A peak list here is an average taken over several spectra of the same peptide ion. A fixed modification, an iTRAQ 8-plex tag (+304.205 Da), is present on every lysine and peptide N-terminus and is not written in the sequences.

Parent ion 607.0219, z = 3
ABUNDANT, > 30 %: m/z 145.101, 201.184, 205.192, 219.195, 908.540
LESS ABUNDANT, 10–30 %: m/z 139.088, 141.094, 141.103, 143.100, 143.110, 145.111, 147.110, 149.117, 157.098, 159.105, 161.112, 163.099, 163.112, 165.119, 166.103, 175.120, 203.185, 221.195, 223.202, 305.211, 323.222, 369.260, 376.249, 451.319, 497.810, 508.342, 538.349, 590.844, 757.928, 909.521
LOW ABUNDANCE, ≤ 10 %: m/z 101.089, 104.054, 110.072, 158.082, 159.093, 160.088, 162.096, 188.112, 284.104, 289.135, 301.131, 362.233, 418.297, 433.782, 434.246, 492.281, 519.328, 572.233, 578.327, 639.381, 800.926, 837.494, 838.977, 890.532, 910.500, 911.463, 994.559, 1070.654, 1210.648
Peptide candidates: {"KEQADMGK": "90%"}
Chemical formula: C57[13C]21H135N20[15N]3O23S | Calculated monoisotopic mass: 1818.0437 Da | Intensity explained: 12% | Cleavages seen: 6 of 7 | Source protein: Uncharacterized protein YibL (yibL, P0ADK8) | Location: 79-86 | Organism: Escherichia coli
Assignments: {"451.32": "y1", "508.34": "y2", "639.38": "y3", "369.26": "b1²⁺", "433.78": "b2²⁺", "497.81": "b3²⁺", "590.84": "b5²⁺", "104.05": "imm M", "305.21": "intact tag"}

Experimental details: The sample material stems from Escherichia coli. Fragmentation | HCD.